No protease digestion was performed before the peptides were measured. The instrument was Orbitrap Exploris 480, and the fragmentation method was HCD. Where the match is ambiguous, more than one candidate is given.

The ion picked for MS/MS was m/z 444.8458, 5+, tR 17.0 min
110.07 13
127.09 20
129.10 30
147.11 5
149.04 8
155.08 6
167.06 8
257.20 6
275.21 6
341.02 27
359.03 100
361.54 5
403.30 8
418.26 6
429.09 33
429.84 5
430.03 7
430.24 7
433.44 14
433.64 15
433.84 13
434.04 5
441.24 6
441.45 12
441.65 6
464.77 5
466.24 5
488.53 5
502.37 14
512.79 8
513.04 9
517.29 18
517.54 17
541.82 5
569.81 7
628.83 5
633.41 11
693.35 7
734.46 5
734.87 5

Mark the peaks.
{"a2": 127.09, "y1-H2O": 129.10, "y1": 147.11, "b2": 155.08, "y2-H2O": 257.20, "y2": 275.21, "b10^3+": 361.54, "y3": 403.30, "y7^2+": 418.26, "y19^5+": 433.44, "y19^5+ isotope": 433.64, "y19^5+ 2nd isotope": 433.84, "y19^5+ 3rd isotope": 434.04, "prec-H2O^5+": 441.24, "prec-NH3^5+": 441.45, "prec-NH3^5+ isotope": 441.65, "y4": 502.37, "y9-H2O^2+": 517.29, "y10^2+": 569.81, "b12^2+": 628.83, "y5": 633.41, "b13^2+": 693.35, "y6": 734.46, "b14-H2O^2+": 734.87}

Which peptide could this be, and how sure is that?
GPDTKRAKLDSSETTMVKKK - 99%